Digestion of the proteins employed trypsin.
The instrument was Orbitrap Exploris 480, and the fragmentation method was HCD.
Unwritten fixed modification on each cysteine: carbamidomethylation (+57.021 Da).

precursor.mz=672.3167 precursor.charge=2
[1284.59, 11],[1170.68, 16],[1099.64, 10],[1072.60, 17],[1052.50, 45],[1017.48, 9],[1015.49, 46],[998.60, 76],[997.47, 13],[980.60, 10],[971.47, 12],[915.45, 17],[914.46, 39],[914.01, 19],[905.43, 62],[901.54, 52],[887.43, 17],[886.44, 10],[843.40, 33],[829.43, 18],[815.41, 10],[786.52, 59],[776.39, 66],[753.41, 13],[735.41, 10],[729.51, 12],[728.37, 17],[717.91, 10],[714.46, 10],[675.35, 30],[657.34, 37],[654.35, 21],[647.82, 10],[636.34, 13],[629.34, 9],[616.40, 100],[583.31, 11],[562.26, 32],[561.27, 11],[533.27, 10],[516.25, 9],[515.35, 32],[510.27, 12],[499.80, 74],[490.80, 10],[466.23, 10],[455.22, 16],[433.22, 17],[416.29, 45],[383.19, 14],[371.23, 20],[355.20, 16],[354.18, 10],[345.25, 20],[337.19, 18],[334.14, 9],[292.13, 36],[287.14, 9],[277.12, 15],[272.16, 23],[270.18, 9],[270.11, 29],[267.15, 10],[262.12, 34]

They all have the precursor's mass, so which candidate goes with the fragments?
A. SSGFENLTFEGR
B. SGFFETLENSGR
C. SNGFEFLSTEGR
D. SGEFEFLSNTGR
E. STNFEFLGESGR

Best fit: B

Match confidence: 99%
Marked peaks: y(7) (776.39) | y(8) (905.43) | y(9) (1052.50) | y(6)-H2O (657.34) | b(3) (292.13) | y(5) (562.26) | y(6) (675.35) | y(4) (433.22) | y(8)-H2O (887.43)